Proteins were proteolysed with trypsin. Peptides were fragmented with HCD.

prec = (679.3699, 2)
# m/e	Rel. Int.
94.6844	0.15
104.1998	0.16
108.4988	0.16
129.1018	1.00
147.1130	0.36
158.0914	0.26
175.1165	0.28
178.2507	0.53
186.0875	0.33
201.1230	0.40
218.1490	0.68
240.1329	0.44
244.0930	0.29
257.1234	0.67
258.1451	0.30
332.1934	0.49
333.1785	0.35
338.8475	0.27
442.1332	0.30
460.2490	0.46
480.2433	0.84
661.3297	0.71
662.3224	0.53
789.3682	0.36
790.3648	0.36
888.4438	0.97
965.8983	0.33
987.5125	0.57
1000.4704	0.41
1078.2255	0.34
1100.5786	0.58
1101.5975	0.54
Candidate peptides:
1. KEIVVNDVNEAK: 0.99
Modifications: none
Monoisotopic mass: 1356.7249 Da
Explained intensity: 38%
Bond coverage: 6 of 11
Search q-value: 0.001
Residues the ladder does not order: K1-E2, N6-E10
Assignments: 129.1018 -> y1-H2O | 147.1130 -> y1 | 201.1230 -> y2-NH3 | 218.1490 -> y2 | 240.1329 -> b2-H2O | 258.1451 -> b2 | 789.3682 -> y7 | 790.3648 -> y7 iso1 | 888.4438 -> y8 | 987.5125 -> y9